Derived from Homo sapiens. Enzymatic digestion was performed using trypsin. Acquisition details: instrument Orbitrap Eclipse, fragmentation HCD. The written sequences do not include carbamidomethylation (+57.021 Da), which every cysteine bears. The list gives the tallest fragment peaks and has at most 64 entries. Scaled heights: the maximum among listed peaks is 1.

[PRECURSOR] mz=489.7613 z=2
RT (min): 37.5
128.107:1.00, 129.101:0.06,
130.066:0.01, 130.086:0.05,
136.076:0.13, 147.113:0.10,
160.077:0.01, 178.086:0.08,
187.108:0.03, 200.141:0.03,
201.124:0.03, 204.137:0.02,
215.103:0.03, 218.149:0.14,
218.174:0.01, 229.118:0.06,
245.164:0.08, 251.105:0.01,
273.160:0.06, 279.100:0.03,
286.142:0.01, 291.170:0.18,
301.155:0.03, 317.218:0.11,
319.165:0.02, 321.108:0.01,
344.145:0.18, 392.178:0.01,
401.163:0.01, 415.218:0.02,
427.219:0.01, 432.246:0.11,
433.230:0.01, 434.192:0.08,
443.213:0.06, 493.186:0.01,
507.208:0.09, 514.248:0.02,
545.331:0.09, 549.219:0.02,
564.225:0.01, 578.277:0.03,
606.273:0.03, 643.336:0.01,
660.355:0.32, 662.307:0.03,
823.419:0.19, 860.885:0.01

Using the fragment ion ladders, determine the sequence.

With m/z 489.7613 and charge 2+, the precursor has a neutral mass of 977.508 Da.

Take water plus a proton (19.018) as the start and read the y series from the C-terminus:
y1 147.113: +128.095 = K
y2 218.149: +71.036 = A
y3 317.218: +99.069 = V
y4 432.246: +115.028 = D
y5 545.331: +113.085 = L/I
y6 660.355: +115.024 = D
y7 823.419: +163.064 = Y
MH+ minus the last y ion: 155.10 = L/I with the terminal +42.01

We read the b series from the N-terminus, starting from a proton (1.007):
b ion 319.165: +318.158 = an unread stretch
b ion 434.192: +115.027 = D
b ion 662.307: +228.115 = tentatively D + L/I, or E + V, order unknown
Remaining mass between the last b ion and MH+ - H2O: 298.20 = an unread stretch

Record: peptide (+42.01)-LYDIDVAK, matched; mass 977.507 Da, calculated. The steps do not tell L from I, so the letters chosen there are not shown by the ladders.

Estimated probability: 85%
Fragment assignments: {"128.107": "a(1)", "129.101": "y(1)-H2O", "130.086": "y(1)-NH3", "136.076": "imm. Y", "147.113": "y(1)", "187.108": "int DV-CO", "200.141": "y(2)-H2O", "201.124": "y(2)-NH3", "215.103": "int DV", "218.149": "y(2)", "229.118": "int DI", "251.105": "int YD-CO", "279.100": "int YD", "286.142": "int DVA", "291.170": "a(2)", "301.155": "b(2)-H2O", "317.218": "y(3)", "319.165": "b(2)", "344.145": "int DID", "415.218": "y(4)-NH3", "432.246": "y(4)", "434.192": "b(3)", "443.213": "int DIDV", "507.208": "int YDID", "545.331": "y(5)", "660.355": "y(6)", "662.307": "b(5)", "823.419": "y(7)"}